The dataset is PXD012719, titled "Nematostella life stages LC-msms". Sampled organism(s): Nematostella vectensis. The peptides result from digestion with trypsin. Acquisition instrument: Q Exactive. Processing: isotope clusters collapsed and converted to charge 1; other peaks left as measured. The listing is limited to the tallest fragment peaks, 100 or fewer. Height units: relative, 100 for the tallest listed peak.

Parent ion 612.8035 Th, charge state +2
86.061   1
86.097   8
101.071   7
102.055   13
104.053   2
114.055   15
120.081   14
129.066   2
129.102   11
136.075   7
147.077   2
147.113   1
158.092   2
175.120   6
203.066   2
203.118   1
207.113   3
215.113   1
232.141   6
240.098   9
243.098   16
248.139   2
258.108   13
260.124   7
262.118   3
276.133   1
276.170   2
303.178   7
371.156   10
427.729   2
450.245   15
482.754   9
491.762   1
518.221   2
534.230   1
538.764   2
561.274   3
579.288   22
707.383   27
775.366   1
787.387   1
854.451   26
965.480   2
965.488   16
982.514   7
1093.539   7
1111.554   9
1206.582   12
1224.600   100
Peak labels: y1 +R at 175.120, y2 +G at 232.141, y3 +A at 303.178, y4 +F at 450.245, y5 +E at 579.288, y6 +K at 707.383, y7 +F at 854.451, y7^2+ at 427.729, y8 +Q at 982.514, y8^2+ at 491.762, y9 +E at 1111.554, b1 +[Acetyl]-A at 114.055, b2 +E at 243.098, b3 +Q at 371.156, b4 +F at 518.221, b6 +KE at 775.366, y1-NH3 at 158.092, y2-NH3 at 215.113, y5-H2O at 561.274, y8-NH3 at 965.480, y8-H2O^2+ at 482.754, y9-H2O at 1093.539, a1 at 86.061, p at 1224.600, internal AG at 129.066, internal EQ-H2O at 240.098, internal QF-CO at 248.139, internal EQ at 258.108, internal QF at 276.133, internal FK at 276.170, Q immonium at 101.071, E immonium at 102.055, F immonium at 120.081
Rank 1: [Acetyl]-AEQFKEFAGR
Chance of being right: 0.99
Modified residues: acetylation on the N-terminus
Formula: C55H81N15O17
Calculated mass: 1223.5935 Da
Precursor error: -0.8 ppm
Explained intensity: 82%
Bonds covered: 9 of 9
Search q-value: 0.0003
Source protein: Prohibitin (NEMVEDRAFT_v1g242223, A7S1L7)
Organism: Nematostella vectensis
Neutral mass: 1223.592 Da
Residues whose order the peaks leave open: none